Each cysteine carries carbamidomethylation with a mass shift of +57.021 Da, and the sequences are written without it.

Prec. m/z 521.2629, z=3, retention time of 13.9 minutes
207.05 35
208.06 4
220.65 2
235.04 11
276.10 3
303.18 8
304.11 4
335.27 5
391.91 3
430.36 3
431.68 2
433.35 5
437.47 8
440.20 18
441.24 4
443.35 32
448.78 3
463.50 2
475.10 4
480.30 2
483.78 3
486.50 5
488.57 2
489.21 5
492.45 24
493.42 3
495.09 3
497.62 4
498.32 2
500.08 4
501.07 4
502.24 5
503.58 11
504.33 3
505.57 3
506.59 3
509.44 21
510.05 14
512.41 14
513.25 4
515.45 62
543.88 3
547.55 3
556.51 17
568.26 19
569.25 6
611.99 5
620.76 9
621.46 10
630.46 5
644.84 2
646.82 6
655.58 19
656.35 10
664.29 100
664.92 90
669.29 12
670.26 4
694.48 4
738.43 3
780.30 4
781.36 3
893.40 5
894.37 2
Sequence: SFSEKSNLTQHQR [very high, 99%]
Modifications: none; Share of listed intensity explained: 54%
Interpreted peaks:
207.05 35 a2
208.06 4 unknown
220.65 2 unknown
235.04 11 b2
276.10 3 unknown
303.18 8 y2
304.11 4 unknown
335.27 5 unknown
391.91 3 unknown
430.36 3 unknown
431.68 2 unknown
433.35 5 unknown
437.47 8 unknown
440.20 18 y3
441.24 4 y3+i
443.35 32 y11(3+)
448.78 3 y7(2+)
463.50 2 unknown
475.10 4 unknown
480.30 2 unknown
483.78 3 unknown
486.50 5 unknown
488.57 2 unknown
489.21 5 unknown
492.45 24 y8(2+) or y12(3+)
493.42 3 unknown
495.09 3 unknown
497.62 4 unknown
498.32 2 unknown
500.08 4 unknown
501.07 4 unknown
502.24 5 unknown
503.58 11 unknown
504.33 3 unknown
505.57 3 unknown
506.59 3 unknown
509.44 21 unknown
510.05 14 unknown
512.41 14 unknown
513.25 4 unknown
515.45 62 precursor-H2O(3+)
543.88 3 unknown
547.55 3 unknown
556.51 17 y9(2+)
568.26 19 y4
569.25 6 y4+i
611.99 5 unknown
620.76 9 y10(2+)
621.46 10 unknown
630.46 5 unknown
644.84 2 unknown
646.82 6 unknown
655.58 19 unknown
656.35 10 unknown
664.29 100 y11(2+)
664.92 90 unknown
669.29 12 y5
670.26 4 y5+i
694.48 4 unknown
738.43 3 unknown
780.30 4 b7
781.36 3 b7+i
893.40 5 b8
894.37 2 b8+i

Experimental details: Sample conditions: run type: standard; material: synthetic tryptic peptide pool. Setup: Orbitrap Fusion ETD, CID. The fragment scans are low resolution (about ±0.5 m/z). No biological sample was used; the peptides were synthesised.